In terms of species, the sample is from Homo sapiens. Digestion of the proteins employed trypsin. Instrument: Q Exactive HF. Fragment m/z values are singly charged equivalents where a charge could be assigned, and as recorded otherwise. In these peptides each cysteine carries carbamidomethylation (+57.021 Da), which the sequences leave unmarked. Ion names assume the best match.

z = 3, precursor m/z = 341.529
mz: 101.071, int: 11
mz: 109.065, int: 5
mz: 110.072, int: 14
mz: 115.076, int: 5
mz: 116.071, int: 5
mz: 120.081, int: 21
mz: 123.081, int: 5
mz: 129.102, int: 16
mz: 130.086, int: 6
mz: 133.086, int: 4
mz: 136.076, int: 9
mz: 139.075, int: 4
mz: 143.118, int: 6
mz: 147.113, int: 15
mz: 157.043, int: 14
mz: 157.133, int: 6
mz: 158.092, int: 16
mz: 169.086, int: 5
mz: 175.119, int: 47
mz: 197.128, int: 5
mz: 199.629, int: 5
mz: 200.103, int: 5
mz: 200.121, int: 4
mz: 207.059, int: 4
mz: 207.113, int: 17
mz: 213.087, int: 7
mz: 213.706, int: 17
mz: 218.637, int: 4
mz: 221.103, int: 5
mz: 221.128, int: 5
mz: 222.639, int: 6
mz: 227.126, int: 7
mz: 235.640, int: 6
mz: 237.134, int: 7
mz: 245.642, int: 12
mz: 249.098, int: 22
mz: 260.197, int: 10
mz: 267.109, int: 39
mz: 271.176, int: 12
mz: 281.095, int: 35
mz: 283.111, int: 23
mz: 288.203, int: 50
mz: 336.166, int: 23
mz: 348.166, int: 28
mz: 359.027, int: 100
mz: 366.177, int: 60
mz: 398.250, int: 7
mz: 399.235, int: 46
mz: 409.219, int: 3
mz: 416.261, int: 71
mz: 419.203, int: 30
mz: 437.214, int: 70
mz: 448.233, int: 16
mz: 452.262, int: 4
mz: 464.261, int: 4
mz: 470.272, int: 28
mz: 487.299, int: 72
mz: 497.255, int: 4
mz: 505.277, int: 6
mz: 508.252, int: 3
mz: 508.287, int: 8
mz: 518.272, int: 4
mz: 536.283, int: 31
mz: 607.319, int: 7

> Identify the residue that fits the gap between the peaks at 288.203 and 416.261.
The gap comes to 128.058. The residue that fits is glutamine (Q), residue mass 128.059.

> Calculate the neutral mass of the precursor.
Subtract 1.00728 from the m/z and multiply the result by 3: 1021.565 Da.

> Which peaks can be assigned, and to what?
y1 = 175.119; y2 = 288.203; y3 = 416.261; y4 = 487.299; b2 = 267.109; b3 = 366.177; b4 = 437.214; b5 = 536.283; b6 = 607.319; y1-NH3 = 158.092; y2-NH3 = 271.176; y3-H2O = 398.250; y3-NH3 = 399.235; y3-NH3^2+ = 200.121; y4-NH3 = 470.272; y4-NH3^2+ = 235.640; b2-H2O = 249.098; b3-H2O = 348.166; b4-H2O = 419.203; b5-H2O = 518.272; a4 = 409.219; a5 = 508.287; int AQ = 200.103; int HV = 237.134; immonium Q = 101.071; immonium H = 110.072

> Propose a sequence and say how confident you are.
  EHVAVAQLR: 99%

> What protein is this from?
Plectin (PLEC, Q15149), residues 1736 to 1744.